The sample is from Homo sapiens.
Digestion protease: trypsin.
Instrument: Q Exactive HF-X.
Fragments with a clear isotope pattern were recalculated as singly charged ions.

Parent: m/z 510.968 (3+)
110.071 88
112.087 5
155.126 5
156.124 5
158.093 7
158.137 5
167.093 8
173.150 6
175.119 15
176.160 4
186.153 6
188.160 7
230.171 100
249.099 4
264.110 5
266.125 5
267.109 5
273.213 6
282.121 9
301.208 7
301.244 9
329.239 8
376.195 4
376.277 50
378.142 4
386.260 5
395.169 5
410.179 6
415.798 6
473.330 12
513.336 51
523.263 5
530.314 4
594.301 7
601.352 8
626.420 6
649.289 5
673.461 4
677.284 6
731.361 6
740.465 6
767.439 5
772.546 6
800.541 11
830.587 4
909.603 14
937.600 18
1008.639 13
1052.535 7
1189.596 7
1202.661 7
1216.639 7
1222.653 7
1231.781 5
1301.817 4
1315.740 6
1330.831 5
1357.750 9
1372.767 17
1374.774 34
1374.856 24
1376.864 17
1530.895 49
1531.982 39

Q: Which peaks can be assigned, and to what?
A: 230.17 = cleaved tag, 110.07 = Imm-H, 1530.90 = precursor, 937.60 = b4, 175.12 = y1, 909.60 = a4, 1008.64 = b5, 800.54 = b3, 301.24 = a1, 329.24 = b1, 1202.66 = y9, 594.30 = y6, 158.09 = y1-NH3, 731.36 = y7, 772.55 = a3, 112.09 = Imm-R-NH3, 523.26 = y5, 376.20 = y4

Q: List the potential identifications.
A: (tmt)-VNK(tmt)HAFSGGR 99%

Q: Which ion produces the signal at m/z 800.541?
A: The ion b3 gives the peak at m/z 800.541; it corresponds to the first 3 residues (VNK), charge 1+.

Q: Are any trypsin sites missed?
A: Missed cleavages: 1; C-terminal to K3.

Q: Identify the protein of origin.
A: Tryptophan--tRNA ligase, cytoplasmic (WARS1, P23381), residues 372 to 381.

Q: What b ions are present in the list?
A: b1, b3, b4 and b5.